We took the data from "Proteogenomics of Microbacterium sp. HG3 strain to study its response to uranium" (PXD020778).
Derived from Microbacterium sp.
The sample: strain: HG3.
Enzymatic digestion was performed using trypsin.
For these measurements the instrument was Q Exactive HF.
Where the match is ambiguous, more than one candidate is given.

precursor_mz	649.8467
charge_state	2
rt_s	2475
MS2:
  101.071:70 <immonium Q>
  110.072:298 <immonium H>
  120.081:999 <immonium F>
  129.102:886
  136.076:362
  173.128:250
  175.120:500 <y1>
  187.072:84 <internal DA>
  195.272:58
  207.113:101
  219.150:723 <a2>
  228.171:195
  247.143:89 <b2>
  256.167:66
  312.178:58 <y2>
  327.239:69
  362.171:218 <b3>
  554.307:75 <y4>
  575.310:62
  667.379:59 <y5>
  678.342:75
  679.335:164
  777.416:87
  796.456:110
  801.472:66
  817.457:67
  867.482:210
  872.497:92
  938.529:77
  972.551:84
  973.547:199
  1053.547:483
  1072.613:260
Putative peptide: FVDAAQIELHR
P(correct): 99%
Lower-ranked matches: none
Mods: none
Molecular formula: C58H91N17O17
Theoretical neutral mass: 1297.6779 Da
Bonds covered: 6 of 10
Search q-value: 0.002
Observed mass: 1297.679 Da
Residues the ladder does not order: F1-V2, A4-Q6, E8-L9